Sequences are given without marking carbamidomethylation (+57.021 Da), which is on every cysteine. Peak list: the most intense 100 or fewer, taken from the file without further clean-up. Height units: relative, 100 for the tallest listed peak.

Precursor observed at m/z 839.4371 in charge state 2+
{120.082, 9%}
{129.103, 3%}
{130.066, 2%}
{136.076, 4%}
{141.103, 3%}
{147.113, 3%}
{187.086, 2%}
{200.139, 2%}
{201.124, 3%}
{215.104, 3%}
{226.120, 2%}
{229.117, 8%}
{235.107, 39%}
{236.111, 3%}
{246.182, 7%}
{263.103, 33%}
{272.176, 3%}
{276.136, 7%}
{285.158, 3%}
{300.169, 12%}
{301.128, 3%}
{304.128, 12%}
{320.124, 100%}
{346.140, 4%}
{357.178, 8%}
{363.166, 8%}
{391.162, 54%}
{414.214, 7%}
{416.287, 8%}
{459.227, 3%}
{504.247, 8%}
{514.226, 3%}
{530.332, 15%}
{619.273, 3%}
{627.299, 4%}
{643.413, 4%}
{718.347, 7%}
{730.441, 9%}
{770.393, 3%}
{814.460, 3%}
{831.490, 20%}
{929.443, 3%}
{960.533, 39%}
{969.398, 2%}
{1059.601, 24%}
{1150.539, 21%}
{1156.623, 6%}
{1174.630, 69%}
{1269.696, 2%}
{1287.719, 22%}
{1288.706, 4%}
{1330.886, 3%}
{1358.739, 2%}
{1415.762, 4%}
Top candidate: DFGAIDVETSINGLVK, probability 99%
Modifications: none | Mass error: -1.5 ppm | Cleavages seen: 13 of 15 | Measured neutral mass: 1676.860 Da
Assignments:
- y1, 147.113
- y2, 246.182
- y4, 416.287
- y5, 530.332
- y6, 643.413
- y7, 730.441
- y8, 831.490
- y9, 960.533
- y10, 1059.601
- y11, 1174.630
- y12, 1287.719
- y13, 1358.739
- y14, 1415.762
- b2, 263.103
- b3, 320.124
- b4, 391.162
- b5, 504.247
- b6, 619.273
- b7, 718.347
- y1-H2O, 129.103
- y8-NH3, 814.460
- y11-H2O, 1156.623
- y12-H2O, 1269.696
- a2, 235.107
- a4, 363.166
- int SI, 201.124
- int DV, 215.104
- int ID, 229.117
- int FGA, 276.136
- int ING, 285.158
- int GAID, 357.178
- imm. F, 120.082
- a2 isotope, 236.111

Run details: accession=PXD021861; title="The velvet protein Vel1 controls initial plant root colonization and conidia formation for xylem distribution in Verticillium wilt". The sample was prepared from Verticillium dahliae JR2. Recorded for this sample: strain: JR2; material: mycelium; medium: potato dextrose medium; time: 72 h growth; extract: GFP-Trap affinity pull-down. Protein cleavage by trypsin. Acquisition was done on Q Exactive HF. Peaks come from MaxQuant's processed lists, in which most multiply charged fragments are given as 1+.